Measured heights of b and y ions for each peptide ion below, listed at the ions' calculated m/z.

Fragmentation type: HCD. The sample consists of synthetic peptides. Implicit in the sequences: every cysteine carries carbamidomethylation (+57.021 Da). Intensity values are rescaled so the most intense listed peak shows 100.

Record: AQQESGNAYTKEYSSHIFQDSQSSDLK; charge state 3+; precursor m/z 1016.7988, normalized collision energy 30
(147.1128, 23) "y1"
(200.1030, 86) "b2"
(260.1969, 52) "y2"
(328.1616, 37) "b3"
(375.2238, 7) "y3"
(440.2064, 8) "y8(2+)"
(457.2041, 20) "b4"
(462.2558, 10) "y4"
(549.2878, 18) "y5"
(702.8413, 6) "y12(2+)"
(764.3785, 40) "y7"
(871.4050, 9) "y15(2+)"
(879.4054, 23) "y8"
(891.3899, 20) "b16(2+)"
(935.9263, 9) "y16(2+)"
(947.9319, 20) "b17(2+)"
(1007.4640, 38) "y9"
(1021.4661, 8) "b18(2+)"
(1050.4977, 22) "y18(2+)"
(1132.0293, 19) "y19(2+)"
(1154.5323, 100) "y10"
(1167.5479, 18) "y20(2+)"
(1224.5693, 6) "y21(2+)"
(1253.0801, 29) "y22(2+)"
(1267.6165, 34) "y11"
(1296.5961, 49) "y23(2+)"
(1361.1173, 27) "y24(2+)"
(1395.0997, 8) "b25(2+)"
(1425.1466, 16) "y25(2+)"

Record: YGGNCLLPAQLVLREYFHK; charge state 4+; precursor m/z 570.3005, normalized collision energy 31
(147.1128, 5) "y1"
(284.1717, 5) "y2"
(392.1565, 4) "b4"
(431.2401, 2) "y3"
(500.9489, 15) "y12(3+)"
(552.1871, 17) "b5"
(594.3035, 2) "y4"
(602.8455, 3) "y9(2+)"
(665.2712, 14) "b6"
(666.8748, 8) "y10(2+)"
(702.3933, 9) "y11(2+)"
(750.9197, 100) "y12(2+)"
(778.3552, 2) "b7"
(807.4617, 7) "y13(2+)"
(992.5312, 2) "y7"
(1091.5996, 1) "y8"
(1204.6837, 1) "y9"

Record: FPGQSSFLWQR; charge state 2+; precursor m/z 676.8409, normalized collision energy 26
(175.1190, 4) "y1"
(245.1284, 13) "b2"
(303.1775, 4) "y2"
(430.2085, 13) "b4"
(489.2568, 13) "y3"
(602.3409, 9) "y4"
(603.3067, 100) "y10(2+)"
(749.4093, 9) "y5"
(836.4413, 17) "y6"
(923.4734, 30) "y7"
(1051.5320, 9) "y8"
(1108.5535, 26) "y9"

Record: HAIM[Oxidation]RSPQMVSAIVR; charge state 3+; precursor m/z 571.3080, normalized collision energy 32
(175.1190, 30) "y1"
(209.1033, 100) "b2"
(322.1874, 7) "b3"
(356.6816, 5) "b6(2+)"
(458.3085, 5) "y4"
(469.2373, 20) "b8(2+)"
(500.7841, 2) "y9(2+)"
(534.7575, 12) "b9(2+)"
(544.3000, 21) "y10(2+)"
(545.3406, 41) "y5"
(584.2917, 4) "b10(2+)"
(622.3506, 12) "y11(2+)"
(627.8077, 5) "b11(2+)"
(644.4090, 25) "y6"
(663.3263, 7) "b12(2+)"
(695.8683, 16) "y12(2+)"
(752.4103, 77) "y13(2+)"
(787.9289, 86) "y14(2+)"
(903.5081, 4) "y8"
(937.4672, 2) "b8"
(1000.5608, 18) "y9"
(1087.5929, 5) "y10"

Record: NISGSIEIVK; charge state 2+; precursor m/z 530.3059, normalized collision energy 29
(147.1128, 3) "y1"
(228.1343, 22) "b2"
(246.1812, 3) "y2"
(315.1663, 3) "b3"
(359.2653, 4) "y3"
(473.2844, 1) "y9(2+)"
(488.3079, 3) "y4"
(601.3920, 2) "y5"
(688.4240, 3) "y6"
(745.4454, 15) "y7"
(832.4775, 100) "y8"

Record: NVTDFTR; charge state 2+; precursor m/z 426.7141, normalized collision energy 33
(175.1190, 25) "y1"
(214.1186, 8) "b2"
(276.1666, 9) "y2"
(423.2350, 48) "y3"
(538.2620, 23) "y4"
(639.3097, 100) "y5"
(738.3781, 4) "y6"

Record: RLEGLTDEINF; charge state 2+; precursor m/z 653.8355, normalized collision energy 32
(166.0863, 17) "y1"
(280.1292, 19) "y2"
(393.2133, 4) "y3"
(399.2350, 6) "b3"
(456.2565, 2) "b4"
(457.7325, 2) "b8(2+)"
(569.3406, 16) "b5"
(670.3882, 12) "b6"
(785.4152, 39) "b7"
(914.4578, 100) "b8"
(1027.5419, 34) "b9"
(1141.5848, 9) "b10"

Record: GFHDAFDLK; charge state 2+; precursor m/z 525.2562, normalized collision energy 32
(147.1128, 44) "y1"
(205.0972, 3) "b2"
(260.1969, 100) "y2"
(342.1561, 24) "b3"
(375.2238, 5) "y3"
(395.6614, 2) "b7(2+)"
(423.2112, 69) "y7(2+)"
(457.1830, 19) "b4"
(496.7455, 6) "y8(2+)"
(522.2922, 4) "y4"
(528.2201, 18) "b5"
(593.3293, 12) "y5"
(675.2885, 7) "b6"
(708.3563, 32) "y6"
(790.3155, 36) "b7"
(845.4152, 13) "y7"
(903.3995, 4) "b8"

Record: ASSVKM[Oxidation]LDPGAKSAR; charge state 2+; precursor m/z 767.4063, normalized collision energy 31
(175.1190, 5) "y1"
(246.1084, 2) "b3"
(333.1881, 3) "y3"
(345.1768, 5) "b4"
(461.2831, 2) "y4"
(473.2718, 5) "b5"
(531.2740, 3) "y10(2+)"
(595.3215, 11) "y11(2+)"
(620.3073, 6) "b6"
(644.8557, 5) "y12(2+)"
(686.3944, 100) "y7"
(688.3718, 6) "y13(2+)"
(733.3913, 3) "b7"
(801.4213, 12) "y8"
(848.4182, 31) "b8"
(914.5054, 12) "y9"
(1061.5408, 14) "y10"
(1189.6357, 8) "y11"

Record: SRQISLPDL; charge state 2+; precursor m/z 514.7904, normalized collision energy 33
(132.1019, 11) "y1"
(244.1404, 4) "b2"
(247.1288, 11) "y2"
(286.6612, 3) "b5(2+)"
(344.1816, 85) "y3"
(372.1990, 4) "b3"
(485.2831, 8) "b4"
(572.3151, 35) "b5"
(685.3992, 100) "b6"
(897.4789, 25) "b8"

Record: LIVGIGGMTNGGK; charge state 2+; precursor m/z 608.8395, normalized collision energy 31
(147.1128, 10) "y1"
(204.1343, 2) "y2"
(227.1754, 76) "b2"
(261.1557, 7) "y3"
(326.2438, 6) "b3"
(375.1987, 10) "y4"
(383.2653, 21) "b4"
(417.7105, 6) "y9(2+)"
(446.2213, 1) "y10(2+)"
(476.2463, 13) "y5"
(495.7555, 8) "y11(2+)"
(496.3493, 2) "b5"
(607.2868, 6) "y6"
(664.3083, 21) "y7"
(721.3298, 100) "y8"
(834.4138, 18) "y9"
(891.4353, 76) "y10"
(990.5037, 70) "y11"
(1103.5878, 2) "y12"

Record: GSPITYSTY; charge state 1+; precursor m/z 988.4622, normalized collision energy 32
(182.0812, 11) "y1"
(242.1135, 13) "b3"
(283.1288, 51) "y2"
(355.1976, 14) "b4"
(370.1609, 8) "y3"
(456.2453, 100) "b5"
(533.2242, 20) "y4"
(619.3086, 42) "b6"
(706.3406, 12) "b7"
(807.3883, 7) "b8"